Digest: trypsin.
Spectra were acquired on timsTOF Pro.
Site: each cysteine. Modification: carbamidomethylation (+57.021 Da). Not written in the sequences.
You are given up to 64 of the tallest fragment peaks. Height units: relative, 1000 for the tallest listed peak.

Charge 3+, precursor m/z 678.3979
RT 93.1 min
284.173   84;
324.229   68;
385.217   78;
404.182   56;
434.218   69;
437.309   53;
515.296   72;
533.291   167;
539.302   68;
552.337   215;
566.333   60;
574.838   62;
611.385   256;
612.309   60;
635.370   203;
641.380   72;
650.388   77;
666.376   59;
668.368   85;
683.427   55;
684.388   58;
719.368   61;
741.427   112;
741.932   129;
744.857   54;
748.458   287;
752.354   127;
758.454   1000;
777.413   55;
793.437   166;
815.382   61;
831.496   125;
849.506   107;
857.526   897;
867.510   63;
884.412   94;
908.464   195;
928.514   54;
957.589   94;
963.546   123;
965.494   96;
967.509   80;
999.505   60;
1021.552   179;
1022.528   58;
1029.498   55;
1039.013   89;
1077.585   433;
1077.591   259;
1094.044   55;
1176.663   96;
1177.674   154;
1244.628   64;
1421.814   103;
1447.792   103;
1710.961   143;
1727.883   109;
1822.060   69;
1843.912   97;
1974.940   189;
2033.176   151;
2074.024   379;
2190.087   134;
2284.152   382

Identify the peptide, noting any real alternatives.
* LPIIDPVTNNVVFILTHK (probable)
* PLIIDPVTNNVVFILTHK (outside chance)
The peaks leave doubt about the order of one residue pair.

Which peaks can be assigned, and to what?
758.454 (y6), 857.526 (y7), 748.458 (b7), 1077.591 (b10), 611.385 (y5), 552.337 (b5), 635.370 (PIIDPV internal), 2033.176 (p), 741.932 (y13++ M+1), 831.496 (b8-H2O), 963.546 (b9), 741.427 (y13++), 849.506 (b8), 1176.663 (b11), 284.173 (y2), 385.217 (y3), 324.229 (b3), 684.388 (y12-NH3++), 437.309 (b4)

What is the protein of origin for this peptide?
CBS domain-containing protein (XAT740_LOCUS13598, A0A814HF59, Adineta ricciae), residues 531 to 548 (shared; other genes: 2).

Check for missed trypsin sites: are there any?
Count: 0.

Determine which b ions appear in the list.
b3, b4, b5, b7, b8, b9, b10 and b11.

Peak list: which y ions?
y2, y3, y5, y6, y7 and y13.